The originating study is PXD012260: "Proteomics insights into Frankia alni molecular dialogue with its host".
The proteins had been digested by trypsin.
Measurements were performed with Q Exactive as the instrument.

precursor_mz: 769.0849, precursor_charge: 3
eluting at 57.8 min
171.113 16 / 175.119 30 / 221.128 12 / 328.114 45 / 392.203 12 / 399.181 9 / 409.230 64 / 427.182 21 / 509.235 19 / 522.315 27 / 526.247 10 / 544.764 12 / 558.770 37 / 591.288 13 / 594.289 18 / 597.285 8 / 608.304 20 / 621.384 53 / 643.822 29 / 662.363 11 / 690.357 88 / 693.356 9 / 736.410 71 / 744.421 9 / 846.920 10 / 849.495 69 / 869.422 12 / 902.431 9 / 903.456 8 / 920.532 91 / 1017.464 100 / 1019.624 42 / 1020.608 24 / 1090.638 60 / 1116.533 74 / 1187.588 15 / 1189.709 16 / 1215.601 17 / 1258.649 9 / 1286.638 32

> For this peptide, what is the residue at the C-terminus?
Arginine [R].

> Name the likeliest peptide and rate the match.
GRDYVVPDDVVAVALDVLPHR (very high, 99%)

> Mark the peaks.
171.113 → VA internal
175.119 → y1+
328.114 → PDD internal
392.203 → y3-NH3+
409.230 → y3+
427.182 → VPDD internal
509.235 → b9++
522.315 → y4+
558.770 → b10++
591.288 → b5+
597.285 → PDDVVA internal
608.304 → b11++
621.384 → y5+
643.822 → b12++
662.363 → a6+
690.357 → b6+
693.356 → b13++
736.410 → y6+
849.495 → y7+
902.431 → b8+
920.532 → y8+
1017.464 → b9+
1090.638 → y10+
1116.533 → b10+
1189.709 → y11+
1215.601 → b11+
1258.649 → a12+
1286.638 → b12+